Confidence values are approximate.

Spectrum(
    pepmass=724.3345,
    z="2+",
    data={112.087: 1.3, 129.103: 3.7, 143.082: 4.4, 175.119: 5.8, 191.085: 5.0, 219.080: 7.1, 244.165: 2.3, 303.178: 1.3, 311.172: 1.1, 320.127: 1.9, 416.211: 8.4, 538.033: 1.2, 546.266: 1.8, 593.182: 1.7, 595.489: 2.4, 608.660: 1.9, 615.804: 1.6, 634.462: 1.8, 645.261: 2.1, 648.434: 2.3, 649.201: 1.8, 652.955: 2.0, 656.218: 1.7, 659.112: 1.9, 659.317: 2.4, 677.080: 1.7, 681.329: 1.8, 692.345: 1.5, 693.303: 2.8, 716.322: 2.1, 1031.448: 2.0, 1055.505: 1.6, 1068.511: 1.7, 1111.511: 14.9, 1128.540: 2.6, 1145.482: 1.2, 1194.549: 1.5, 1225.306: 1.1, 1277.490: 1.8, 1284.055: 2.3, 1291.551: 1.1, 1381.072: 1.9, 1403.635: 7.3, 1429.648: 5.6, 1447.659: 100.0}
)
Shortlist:
* SMTPAEREENQR, probability 0.99
Mods: none
Chemical formula: C56H94N20O23S
Monoisotopic mass: 1446.6521 Da
Precursor error: +1.6 ppm
Intensity explained: 68%
Backbone bonds with an ion: 7 of 11
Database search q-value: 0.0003
Protein match: Nucleosome-remodeling factor subunit BPTF (BPTF, Q12830)
Residues: 2682-2693
Taxon: Homo sapiens
Stretches of unproven order: S1-M2, P4-E6, R7-E8
Matched peaks: 112.087: Imm-R-NH3, 175.119: y(1), 191.085: a(2), 219.080: b(2), 303.178: y(2), 320.127: b(3), 416.211: y(6)^2, 546.266: y(4), 1031.448: b(9), 1111.511: y(9)-NH3, 1128.540: y(9), 1145.482: b(10), 1447.659: prec

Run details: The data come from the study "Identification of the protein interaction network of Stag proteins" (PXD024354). Sample from Homo sapiens. Conditions of this sample: strain: HCT116 RAD21-mAID-mClover OsTIR1; material: chromatin-bound protein immunoprecipitate. The enzyme used for digestion was trypsin. Which instrument? Q Exactive. Multiply charged fragments may be listed at their singly charged m/z, since the data were charge-deconvoluted.